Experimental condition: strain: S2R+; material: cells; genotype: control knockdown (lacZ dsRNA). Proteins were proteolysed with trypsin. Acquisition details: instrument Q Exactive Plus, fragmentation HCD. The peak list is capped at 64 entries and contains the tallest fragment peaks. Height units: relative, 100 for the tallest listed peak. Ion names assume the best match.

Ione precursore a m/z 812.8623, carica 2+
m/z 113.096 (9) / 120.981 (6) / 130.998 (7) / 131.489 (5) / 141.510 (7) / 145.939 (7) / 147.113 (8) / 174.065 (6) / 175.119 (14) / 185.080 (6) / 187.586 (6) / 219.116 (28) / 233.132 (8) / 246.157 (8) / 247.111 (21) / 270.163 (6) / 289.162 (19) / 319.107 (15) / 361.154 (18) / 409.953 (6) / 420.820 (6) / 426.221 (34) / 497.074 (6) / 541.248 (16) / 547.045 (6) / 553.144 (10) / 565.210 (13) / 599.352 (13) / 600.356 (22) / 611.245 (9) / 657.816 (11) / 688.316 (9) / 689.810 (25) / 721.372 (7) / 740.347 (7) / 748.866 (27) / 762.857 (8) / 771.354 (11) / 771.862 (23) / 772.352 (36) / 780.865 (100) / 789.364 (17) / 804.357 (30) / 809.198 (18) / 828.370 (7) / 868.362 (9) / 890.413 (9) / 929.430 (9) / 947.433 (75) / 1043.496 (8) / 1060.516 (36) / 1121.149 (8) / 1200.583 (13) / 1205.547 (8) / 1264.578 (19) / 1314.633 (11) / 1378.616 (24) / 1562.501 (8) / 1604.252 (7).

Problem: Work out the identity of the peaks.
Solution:
175.12	y1
219.12	a2
247.11	b2
289.16	y2
319.11	internal NGM[+15.9949]
361.15	b3
426.22	y3
541.25	y4
565.21	b5
657.82	y12-CH4SO^2
688.32	y5
689.81	y12^2
771.35	y6-H2O
780.87	prec-CH4SO^2
789.36	y6
804.36	prec-NH3^2
890.41	y7
929.43	y8-H2O
947.43	y8
1043.50	y9-NH3
1060.52	y9
1200.58	y11-CH4SO
1264.58	y11
1378.62	y12

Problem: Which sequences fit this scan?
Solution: M[+15.9949]VNGM[+15.9949]IGTTFDHNR (99%)

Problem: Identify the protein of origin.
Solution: phosphatidylinositol 3-kinase (Pi3K92E, H1ZY88), residues 143 to 156.

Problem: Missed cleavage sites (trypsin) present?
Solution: No missed cleavages.

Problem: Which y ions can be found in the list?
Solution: y1, y2, y3, y4, y5, y6, y7, y8, y9, y11 and y12.